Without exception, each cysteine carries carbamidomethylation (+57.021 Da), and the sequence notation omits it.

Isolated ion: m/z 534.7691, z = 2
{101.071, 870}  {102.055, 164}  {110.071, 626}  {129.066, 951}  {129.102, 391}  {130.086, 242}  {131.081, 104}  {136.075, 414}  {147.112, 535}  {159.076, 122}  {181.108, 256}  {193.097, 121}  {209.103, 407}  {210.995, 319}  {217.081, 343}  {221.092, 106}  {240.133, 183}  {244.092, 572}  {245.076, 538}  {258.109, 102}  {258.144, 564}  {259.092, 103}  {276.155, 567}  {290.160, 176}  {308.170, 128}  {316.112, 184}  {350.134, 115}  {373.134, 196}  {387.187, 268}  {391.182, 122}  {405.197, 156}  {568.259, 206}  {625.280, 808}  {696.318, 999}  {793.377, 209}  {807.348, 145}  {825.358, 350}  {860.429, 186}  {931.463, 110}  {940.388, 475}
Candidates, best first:
1) HAVQELDEK	0.99
Chemical formula: C45H73N13O17; Calculated monoisotopic mass: 1067.5247 Da; Share of listed intensity explained: 41%; Backbone bonds with an ion: 6 of 8; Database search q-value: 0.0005; From protein: Proteasome activator complex subunit 3-like (LOC116301822, A0A6P8IJ42); Protein positions: 191-199; Order not fixed by the main ion series: Q4-L6
Fragment annotation:
{101.071, 870}(imm Q)  {102.055, 164}(imm E)  {110.071, 626}(imm H)  {129.066, 951}(unknown)  {129.102, 391}(y1-H2O)  {130.086, 242}(y1-NH3)  {131.081, 104}(unknown)  {136.075, 414}(unknown)  {147.112, 535}(y1)  {159.076, 122}(unknown)  {181.108, 256}(a2)  {193.097, 121}(unknown)  {209.103, 407}(b2)  {210.995, 319}(unknown)  {217.081, 343}(unknown)  {221.092, 106}(unknown)  {240.133, 183}(unknown)  {244.092, 572}(unknown)  {245.076, 538}(unknown)  {258.109, 102}(unknown)  {258.144, 564}(y2-H2O)  {259.092, 103}(unknown)  {276.155, 567}(y2)  {290.160, 176}(b3-H2O)  {308.170, 128}(b3)  {316.112, 184}(unknown)  {350.134, 115}(unknown)  {373.134, 196}(unknown)  {387.187, 268}(unknown)  {391.182, 122}(y3)  {405.197, 156}(unknown)  {568.259, 206}(unknown)  {625.280, 808}(unknown)  {696.318, 999}(unknown)  {793.377, 209}(b7)  {807.348, 145}(unknown)  {825.358, 350}(unknown)  {860.429, 186}(y7)  {931.463, 110}(y8)  {940.388, 475}(unknown)
Probably co-isolated: GADEAGYEEK (2+, m/z 534.73): b2 129.066, b3 244.092, b4 373.134, y3 405.197, y4 568.259, y5 625.280, y6 696.318, y7 825.358, y8 940.388

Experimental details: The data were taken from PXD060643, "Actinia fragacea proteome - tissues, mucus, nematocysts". Sample species: Actinia fragacea. Conditions of this sample: material: nematocysts; extract: SDT buffer protein extract, trypsin digest. For digestion, trypsin was used. MS/MS acquired on Q Exactive HF.